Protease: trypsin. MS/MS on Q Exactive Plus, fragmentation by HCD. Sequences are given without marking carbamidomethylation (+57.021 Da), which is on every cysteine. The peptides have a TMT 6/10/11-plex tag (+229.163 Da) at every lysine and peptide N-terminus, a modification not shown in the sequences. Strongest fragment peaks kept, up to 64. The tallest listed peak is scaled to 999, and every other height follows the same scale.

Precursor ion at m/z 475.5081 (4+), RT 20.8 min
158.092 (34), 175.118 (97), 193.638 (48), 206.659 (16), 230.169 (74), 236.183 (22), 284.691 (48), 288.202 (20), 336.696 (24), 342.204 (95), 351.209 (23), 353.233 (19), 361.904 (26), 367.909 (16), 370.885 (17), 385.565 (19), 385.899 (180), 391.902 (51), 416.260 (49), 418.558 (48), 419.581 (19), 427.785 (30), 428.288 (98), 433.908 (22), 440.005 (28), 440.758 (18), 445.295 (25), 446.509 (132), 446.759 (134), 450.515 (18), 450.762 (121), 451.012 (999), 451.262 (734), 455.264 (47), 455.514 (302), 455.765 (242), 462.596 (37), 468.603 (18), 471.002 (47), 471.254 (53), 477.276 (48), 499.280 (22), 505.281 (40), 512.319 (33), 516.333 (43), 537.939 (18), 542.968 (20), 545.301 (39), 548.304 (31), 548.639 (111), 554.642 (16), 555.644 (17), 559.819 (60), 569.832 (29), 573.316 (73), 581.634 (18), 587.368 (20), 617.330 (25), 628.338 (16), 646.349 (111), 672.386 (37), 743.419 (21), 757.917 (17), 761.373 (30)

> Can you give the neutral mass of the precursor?
Computed: 1898.003 Da. Method: (m/z − 1.00728) × 4.

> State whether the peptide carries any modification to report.
Yep: phosphorylation on S3.

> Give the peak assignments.
175.118 -> y1, 288.202 -> y2, 416.260 -> y3, 545.301 -> y4, 646.349 -> y5, 761.373 -> y6, 559.819 -> y7^2+, 617.330 -> y8^2+, 193.638 -> b1^2+, 418.558 -> b6^3+, 537.939 -> b9^3+, 158.092 -> y1-NH3, 628.338 -> y5-H2O, 284.691 -> b3-H3PO4^2+, 342.204 -> b4-H3PO4^2+, 451.012 -> p-H3PO4^4+, 471.002 -> p-H2O^4+, 471.254 -> p-NH3^4+, 230.169 -> whole tag, 451.262 -> p-H3PO4^4+ isotope

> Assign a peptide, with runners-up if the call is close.
1. RLS(+79.97)DKDTEQIR (prob. 99%)

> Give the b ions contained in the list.
b1, b6 and b9.

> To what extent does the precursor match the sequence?
Since the calculated m/z is 475.5080, the error works out to +0.2 ppm.

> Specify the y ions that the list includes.
y1, y2, y3, y4, y5, y6, y7 and y8.